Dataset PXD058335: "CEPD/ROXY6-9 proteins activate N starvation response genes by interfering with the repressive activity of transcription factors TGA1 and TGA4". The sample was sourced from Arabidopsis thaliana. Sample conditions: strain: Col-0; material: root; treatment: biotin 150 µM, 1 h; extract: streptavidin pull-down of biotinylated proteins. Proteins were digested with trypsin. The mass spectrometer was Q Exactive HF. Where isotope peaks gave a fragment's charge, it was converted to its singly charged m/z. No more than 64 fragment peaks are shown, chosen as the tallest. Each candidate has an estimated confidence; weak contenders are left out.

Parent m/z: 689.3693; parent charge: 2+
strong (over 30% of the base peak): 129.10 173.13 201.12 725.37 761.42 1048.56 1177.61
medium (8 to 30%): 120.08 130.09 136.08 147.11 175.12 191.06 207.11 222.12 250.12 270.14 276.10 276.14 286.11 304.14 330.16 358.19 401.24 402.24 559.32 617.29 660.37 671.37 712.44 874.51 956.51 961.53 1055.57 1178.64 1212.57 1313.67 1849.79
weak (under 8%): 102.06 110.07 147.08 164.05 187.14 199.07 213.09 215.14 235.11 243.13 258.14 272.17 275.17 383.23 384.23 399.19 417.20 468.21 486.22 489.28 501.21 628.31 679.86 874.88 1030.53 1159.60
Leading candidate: SLESSLTTGNLQK
Confidence: high, 99%
Modified residues: none
Chemical formula: C57H100N16O23
Monoisotopic mass: 1376.7147 Da
Error: +6.8 ppm
Explained intensity: 52%
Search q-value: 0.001
Precursor neutral mass: 1376.724 Da
Assigned peaks:
ion	m/z
a2	173.13
b2	201.12
y7	761.42
y10	1048.56
y1-H2O	129.10
y11	1177.61
y6	660.37
y9	961.53
y5	559.32
y1	147.11
y8	874.51
b3	330.16
y1-NH3	130.09
y2-NH3	258.14
int LT-CO	187.14
y2	275.17
int LT	215.14
int LE	243.13
b4-H2O	399.19
y11-H2O	1159.60
imm. E	102.06
b5-H2O	486.22
b4	417.20